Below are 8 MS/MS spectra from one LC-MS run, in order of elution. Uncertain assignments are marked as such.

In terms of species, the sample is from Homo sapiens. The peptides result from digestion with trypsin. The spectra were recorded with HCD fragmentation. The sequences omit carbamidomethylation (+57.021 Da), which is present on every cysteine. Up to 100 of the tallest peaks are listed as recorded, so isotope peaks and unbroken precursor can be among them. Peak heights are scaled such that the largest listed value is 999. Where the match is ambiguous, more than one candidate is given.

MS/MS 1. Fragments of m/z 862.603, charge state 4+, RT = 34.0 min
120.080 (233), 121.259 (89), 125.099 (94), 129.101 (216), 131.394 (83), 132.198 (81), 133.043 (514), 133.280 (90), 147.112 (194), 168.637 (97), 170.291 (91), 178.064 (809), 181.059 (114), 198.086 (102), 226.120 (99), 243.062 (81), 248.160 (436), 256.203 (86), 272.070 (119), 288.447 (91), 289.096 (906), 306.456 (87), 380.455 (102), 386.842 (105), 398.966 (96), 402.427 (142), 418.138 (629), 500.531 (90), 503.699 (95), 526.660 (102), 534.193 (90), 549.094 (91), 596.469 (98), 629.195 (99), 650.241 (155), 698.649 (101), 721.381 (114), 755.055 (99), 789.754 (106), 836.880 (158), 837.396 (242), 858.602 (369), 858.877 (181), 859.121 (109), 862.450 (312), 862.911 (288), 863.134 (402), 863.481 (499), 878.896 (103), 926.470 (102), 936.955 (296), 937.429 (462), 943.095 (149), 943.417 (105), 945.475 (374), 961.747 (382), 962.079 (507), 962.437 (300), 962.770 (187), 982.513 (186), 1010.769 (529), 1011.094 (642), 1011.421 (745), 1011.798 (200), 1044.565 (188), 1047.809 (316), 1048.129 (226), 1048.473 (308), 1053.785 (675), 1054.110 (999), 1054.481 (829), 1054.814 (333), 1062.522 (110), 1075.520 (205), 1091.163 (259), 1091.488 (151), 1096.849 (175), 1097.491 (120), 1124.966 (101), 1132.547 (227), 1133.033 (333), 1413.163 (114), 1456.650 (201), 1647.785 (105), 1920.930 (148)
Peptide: CQEFGNCCKDFESLCSDHEVSHSSDAITK 0.90
Peak identities: 120.08 [immonium F], 133.04 [a1], 147.11 [y1], 248.16 [y2], 272.07 [b2-NH3], 289.10 [b2], 418.14 [b3], 650.24 [b10++], 721.38 [y7], 836.88 [y15++], 945.48 [y9], 961.75 [y25+++], 962.08 [y25+++ isotope], 1010.77 [y26+++], 1053.79 [y27+++], 1054.11 [y27+++ isotope]

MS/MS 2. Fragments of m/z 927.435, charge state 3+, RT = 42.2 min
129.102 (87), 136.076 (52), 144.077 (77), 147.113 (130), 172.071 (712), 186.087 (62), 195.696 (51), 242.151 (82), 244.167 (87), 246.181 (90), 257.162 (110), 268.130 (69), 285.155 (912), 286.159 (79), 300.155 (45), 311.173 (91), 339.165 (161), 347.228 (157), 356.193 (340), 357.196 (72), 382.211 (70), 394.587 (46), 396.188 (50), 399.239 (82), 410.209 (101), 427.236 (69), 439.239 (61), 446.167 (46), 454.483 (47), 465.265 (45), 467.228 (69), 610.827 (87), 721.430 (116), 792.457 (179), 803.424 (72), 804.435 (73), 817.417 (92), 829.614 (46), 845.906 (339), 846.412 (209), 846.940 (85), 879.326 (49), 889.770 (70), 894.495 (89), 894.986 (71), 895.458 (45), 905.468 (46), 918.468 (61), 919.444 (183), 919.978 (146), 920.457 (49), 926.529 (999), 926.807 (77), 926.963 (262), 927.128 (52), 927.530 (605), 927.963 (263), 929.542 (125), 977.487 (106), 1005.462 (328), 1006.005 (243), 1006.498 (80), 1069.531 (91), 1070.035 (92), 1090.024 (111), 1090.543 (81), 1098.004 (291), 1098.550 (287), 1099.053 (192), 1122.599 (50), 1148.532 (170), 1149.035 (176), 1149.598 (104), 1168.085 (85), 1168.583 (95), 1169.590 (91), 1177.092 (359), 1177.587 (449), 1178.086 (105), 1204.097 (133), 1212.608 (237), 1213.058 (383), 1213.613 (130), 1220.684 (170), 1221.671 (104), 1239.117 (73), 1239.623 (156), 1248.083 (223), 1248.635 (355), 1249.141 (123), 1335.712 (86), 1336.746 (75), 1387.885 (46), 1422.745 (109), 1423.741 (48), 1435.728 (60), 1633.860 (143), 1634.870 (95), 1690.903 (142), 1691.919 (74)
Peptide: NGLAAGTGQGDFGPNSDGSFHASSSLTVK with an M+1 precursor 0.90
Peak identities: 129.10 [y1-H2O], 144.08 [a2], 147.11 [y1], 172.07 [b2], 186.09 [internal-GQ], 242.15 [internal-GLA], 246.18 [y2], 257.16 [a3], 268.13 [b3-NH3], 285.16 [b3], 286.16 [b3 isotope], 339.17 [b4-NH3], 347.23 [y3], 356.19 [b4], 357.20 [b4 isotope], 399.24 [a5], 410.21 [b5-NH3], 427.24 [b5], 465.27 [y9++], 467.23 [b6-NH3], 610.83 [y12++], 792.46 [y8], 845.91 [y17++], 846.41 [y17++ isotope], 919.44 [y18++], 1005.46 [y20++], 1098.00 [y22++], 1148.53 [y23++], 1149.04 [y23++ isotope], 1248.08 [y26++]

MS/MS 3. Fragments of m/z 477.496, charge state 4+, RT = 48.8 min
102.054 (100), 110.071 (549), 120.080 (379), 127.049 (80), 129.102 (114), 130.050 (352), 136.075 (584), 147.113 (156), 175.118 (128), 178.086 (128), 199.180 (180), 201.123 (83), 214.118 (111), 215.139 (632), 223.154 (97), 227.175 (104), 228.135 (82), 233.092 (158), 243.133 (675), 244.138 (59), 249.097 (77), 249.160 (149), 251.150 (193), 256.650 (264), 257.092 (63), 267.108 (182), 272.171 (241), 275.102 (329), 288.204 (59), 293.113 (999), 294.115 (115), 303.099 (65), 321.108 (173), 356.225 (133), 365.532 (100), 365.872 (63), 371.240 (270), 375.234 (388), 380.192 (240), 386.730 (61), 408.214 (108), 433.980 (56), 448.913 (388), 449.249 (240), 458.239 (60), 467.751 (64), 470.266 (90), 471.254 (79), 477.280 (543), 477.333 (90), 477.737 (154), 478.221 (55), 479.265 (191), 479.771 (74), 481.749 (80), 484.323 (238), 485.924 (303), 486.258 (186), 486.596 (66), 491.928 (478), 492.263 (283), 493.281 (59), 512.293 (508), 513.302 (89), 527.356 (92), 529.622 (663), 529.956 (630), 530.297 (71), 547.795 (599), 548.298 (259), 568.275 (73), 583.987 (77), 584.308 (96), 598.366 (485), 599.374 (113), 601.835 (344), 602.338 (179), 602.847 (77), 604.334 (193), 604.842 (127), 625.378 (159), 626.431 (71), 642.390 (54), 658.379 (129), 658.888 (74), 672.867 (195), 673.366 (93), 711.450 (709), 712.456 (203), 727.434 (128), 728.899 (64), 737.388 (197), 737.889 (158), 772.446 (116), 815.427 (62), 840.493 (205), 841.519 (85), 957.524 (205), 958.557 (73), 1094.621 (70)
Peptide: (ac)-DYIEHLHGQFLHSLR 0.99
Peak identities: 102.05 [immonium E], 110.07 [immonium H], 120.08 [immonium F], 130.05 [a1], 136.08 [immonium Y], 175.12 [y1], 201.12 [internal-SL], 215.14 [internal-IE-CO], 223.15 [internal-HL-CO], 243.13 [internal-IE], 244.14 [internal-IE isotope], 249.10 [internal-EH-H2O], 251.15 [internal-HL], 256.65 [y4++], 267.11 [internal-EH], 288.20 [y2], 293.11 [a2], 294.12 [a2 isotope], 303.10 [b2-H2O], 321.11 [b2], 365.53 [y9+++], 375.23 [y3], 380.19 [internal-IEH], 386.73 [y6++], 448.91 [y11+++], 449.25 [y11+++ isotope], 470.27 [y8-H2O++], 479.27 [y8++], 479.77 [y8++ isotope], 491.93 [y12+++], 492.26 [y12+++ isotope], 512.29 [y4], 529.62 [y13+++], 529.96 [y13+++ isotope], 547.80 [y9++], 548.30 [y9++ isotope], 604.33 [y10++], 625.38 [y5], 672.87 [y11++], 673.37 [y11++ isotope], 737.39 [y12++], 737.89 [y12++ isotope], 772.45 [y6], 957.52 [y8]

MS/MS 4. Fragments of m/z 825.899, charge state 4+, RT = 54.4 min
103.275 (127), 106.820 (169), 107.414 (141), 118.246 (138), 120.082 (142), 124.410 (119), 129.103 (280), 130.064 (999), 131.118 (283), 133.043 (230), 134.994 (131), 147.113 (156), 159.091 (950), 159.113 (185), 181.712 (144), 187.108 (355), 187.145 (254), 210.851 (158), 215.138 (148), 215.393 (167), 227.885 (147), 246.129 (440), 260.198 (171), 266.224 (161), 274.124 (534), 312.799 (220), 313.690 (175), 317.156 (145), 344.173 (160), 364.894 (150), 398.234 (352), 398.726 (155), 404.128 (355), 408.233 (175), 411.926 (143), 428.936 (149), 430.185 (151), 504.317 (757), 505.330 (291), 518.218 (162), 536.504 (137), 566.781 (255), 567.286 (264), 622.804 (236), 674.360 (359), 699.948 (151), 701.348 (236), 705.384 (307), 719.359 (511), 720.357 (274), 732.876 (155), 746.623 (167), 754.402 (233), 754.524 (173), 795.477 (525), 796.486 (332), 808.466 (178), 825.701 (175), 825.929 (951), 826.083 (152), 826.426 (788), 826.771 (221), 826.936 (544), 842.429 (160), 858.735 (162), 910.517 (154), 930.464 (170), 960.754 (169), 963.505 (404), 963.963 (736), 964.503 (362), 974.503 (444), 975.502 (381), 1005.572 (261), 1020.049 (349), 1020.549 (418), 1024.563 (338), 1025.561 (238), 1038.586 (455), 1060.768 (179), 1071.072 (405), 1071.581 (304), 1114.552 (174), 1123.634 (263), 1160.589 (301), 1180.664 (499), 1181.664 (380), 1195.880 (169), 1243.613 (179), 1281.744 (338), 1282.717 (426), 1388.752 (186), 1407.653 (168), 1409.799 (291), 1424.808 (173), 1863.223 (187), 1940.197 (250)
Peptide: LCDKTTPTGWTLDQCIQTGVDN(deam)PGHPFIK 0.30; LCDKTTPTGWTLDQCIQ(deam)TGVDNPGHPFIK 0.20; LCDKTTPTGWTLDQ(deam)CIQTGVDNPGHPFIK 0.05
Peak identities under the best match: 120.08 [immonium F], 129.10 [y1-H2O], 133.04 [immonium C(cam)], 147.11 [y1], 159.09 [immonium W], 246.13 [a2], 260.20 [y2], 274.12 [b2], 398.23 [y7++], 504.32 [y4], 842.43 [y15++], 963.96 [y17++]

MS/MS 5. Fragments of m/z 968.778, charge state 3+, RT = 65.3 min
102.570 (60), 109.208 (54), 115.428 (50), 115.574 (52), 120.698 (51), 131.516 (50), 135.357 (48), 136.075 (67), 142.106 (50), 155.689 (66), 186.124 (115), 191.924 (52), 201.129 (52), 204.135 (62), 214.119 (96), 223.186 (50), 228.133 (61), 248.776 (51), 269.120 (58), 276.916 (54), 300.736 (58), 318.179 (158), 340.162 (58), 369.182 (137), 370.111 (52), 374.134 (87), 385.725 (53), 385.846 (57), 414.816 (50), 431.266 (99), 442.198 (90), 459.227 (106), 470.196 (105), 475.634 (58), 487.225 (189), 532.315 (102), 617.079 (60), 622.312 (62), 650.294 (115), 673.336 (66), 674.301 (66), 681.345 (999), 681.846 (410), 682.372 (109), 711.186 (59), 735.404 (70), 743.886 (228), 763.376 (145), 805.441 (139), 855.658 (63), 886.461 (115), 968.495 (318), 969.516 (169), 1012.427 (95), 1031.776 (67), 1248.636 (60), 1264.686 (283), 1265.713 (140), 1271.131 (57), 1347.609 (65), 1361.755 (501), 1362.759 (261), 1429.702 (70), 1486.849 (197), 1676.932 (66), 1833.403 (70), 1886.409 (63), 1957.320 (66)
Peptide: SGDNLYLSCFANSNPPAQYSWTINGK 0.90
Peak identities: 102.57 [y2++], 136.08 [immonium Y], 186.12 [y2-H2O], 204.14 [y2], 318.18 [y3], 374.13 [b4], 431.27 [y4], 470.20 [b5-NH3], 487.23 [b5], 532.32 [y5], 650.29 [b6], 681.35 [y12++], 681.85 [y12++ isotope], 763.38 [b7], 805.44 [y7]

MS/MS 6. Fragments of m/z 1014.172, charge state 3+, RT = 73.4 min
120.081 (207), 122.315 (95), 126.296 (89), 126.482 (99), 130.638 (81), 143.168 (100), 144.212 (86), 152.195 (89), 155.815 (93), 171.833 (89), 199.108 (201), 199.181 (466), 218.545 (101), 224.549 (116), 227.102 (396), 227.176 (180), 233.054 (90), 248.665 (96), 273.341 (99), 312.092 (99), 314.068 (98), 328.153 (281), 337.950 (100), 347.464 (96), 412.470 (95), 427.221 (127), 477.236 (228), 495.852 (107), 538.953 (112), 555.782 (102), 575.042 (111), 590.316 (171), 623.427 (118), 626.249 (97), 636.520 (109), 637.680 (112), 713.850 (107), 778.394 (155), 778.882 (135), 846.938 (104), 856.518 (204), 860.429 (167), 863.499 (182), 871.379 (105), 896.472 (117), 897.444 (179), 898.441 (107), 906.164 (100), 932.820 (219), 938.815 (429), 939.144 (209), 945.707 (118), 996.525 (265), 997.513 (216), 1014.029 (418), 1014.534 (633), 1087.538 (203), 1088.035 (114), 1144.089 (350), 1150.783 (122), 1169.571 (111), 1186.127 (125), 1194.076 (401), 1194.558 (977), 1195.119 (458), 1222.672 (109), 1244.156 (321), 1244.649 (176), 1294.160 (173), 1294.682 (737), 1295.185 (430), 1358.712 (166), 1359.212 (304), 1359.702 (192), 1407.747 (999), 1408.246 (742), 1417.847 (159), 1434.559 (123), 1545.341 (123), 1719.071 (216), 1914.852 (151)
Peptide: LLPETVTIDSERNPSEYVVCFLGGSEK with an M+1 precursor 0.55; LLPETVTIDSERN(deam)PSEYVVCFLGGSEK 0.05
Peak identities under the best match: 120.08 [immonium F], 199.18 [a2], 227.18 [b2], 477.24 [y5], 590.32 [y6], 1194.08 [y21++]

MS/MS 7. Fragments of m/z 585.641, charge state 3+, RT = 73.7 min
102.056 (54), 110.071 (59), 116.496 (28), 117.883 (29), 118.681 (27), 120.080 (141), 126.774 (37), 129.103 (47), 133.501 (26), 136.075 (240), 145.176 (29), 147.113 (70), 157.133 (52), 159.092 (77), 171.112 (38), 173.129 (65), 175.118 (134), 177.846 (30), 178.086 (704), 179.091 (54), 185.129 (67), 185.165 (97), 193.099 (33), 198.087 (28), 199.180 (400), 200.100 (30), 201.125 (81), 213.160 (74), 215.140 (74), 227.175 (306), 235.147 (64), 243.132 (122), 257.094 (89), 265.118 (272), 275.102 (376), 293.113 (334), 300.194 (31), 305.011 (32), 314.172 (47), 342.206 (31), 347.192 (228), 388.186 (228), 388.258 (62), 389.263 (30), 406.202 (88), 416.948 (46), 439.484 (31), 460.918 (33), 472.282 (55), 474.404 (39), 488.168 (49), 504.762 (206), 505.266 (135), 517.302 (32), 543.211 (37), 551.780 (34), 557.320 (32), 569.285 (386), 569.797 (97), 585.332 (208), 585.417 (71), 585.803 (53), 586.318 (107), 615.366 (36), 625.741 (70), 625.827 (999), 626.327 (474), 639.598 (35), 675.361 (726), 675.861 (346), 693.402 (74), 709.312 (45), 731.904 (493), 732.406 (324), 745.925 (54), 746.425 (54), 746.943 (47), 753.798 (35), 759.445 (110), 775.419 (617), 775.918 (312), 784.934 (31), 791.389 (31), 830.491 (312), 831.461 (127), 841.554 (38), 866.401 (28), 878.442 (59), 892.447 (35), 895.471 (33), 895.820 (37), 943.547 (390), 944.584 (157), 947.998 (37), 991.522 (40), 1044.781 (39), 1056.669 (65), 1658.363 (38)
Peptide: (ac)-YSLVLELSDSGAFRR 0.99
Peak identities: 102.06 [immonium E], 120.08 [immonium F], 136.08 [immonium Y], 173.13 [internal-SL-CO], 175.12 [y1], 178.09 [a1], 179.09 [a1 isotope], 185.17 [internal-LV-CO], 201.13 [internal-SL], 213.16 [internal-LV], 215.14 [internal-LE-CO], 243.13 [internal-LE], 265.12 [a2], 275.10 [b2-H2O], 293.11 [b2], 300.19 [internal-SLV], 347.19 [y6++], 388.19 [b3-H2O], 504.76 [y9++], 505.27 [y9++ isotope], 569.29 [y10++], 625.83 [y11++], 626.33 [y11++ isotope], 675.36 [y12++], 675.86 [y12++ isotope], 731.90 [y13++], 732.41 [y13++ isotope], 775.42 [y14++], 775.92 [y14++ isotope]

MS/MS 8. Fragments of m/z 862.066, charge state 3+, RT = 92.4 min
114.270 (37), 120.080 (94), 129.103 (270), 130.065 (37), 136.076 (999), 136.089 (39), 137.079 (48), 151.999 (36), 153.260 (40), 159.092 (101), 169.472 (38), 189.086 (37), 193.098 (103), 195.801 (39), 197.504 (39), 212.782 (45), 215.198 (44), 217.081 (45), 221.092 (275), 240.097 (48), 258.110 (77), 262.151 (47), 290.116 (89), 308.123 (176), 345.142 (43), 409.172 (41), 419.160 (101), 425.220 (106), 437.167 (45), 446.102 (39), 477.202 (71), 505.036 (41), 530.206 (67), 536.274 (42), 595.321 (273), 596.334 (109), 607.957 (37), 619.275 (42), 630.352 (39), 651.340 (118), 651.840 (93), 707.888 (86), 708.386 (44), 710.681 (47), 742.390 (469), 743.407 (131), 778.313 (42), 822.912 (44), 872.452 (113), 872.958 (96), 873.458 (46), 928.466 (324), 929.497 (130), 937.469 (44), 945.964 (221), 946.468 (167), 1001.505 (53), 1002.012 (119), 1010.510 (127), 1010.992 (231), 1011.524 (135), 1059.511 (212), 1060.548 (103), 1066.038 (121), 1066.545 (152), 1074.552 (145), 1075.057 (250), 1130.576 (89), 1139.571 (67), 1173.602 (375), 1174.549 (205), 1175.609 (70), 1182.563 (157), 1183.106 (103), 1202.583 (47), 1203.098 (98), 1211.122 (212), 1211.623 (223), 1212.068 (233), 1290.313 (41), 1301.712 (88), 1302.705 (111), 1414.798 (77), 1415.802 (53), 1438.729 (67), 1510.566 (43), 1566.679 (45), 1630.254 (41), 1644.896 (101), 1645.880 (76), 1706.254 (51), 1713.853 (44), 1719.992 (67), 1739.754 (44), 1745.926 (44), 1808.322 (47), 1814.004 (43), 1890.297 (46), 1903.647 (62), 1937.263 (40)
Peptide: YGSEQEFVDDLKNMWFGLYSR 0.99
Peak identities: 120.08 [immonium F], 136.08 [immonium Y], 137.08 [immonium Y isotope], 159.09 [immonium W], 193.10 [a2], 221.09 [b2], 262.15 [y2], 290.12 [b3-H2O], 308.12 [b3], 345.14 [internal-SEQ], 409.17 [a4], 419.16 [b4-H2O], 425.22 [y3], 437.17 [b4], 477.20 [internal-FVDD], 595.32 [y5], 742.39 [y6], 928.47 [y7], 945.96 [y15++], 946.47 [y15++ isotope], 1059.51 [y8], 1182.56 [y19++]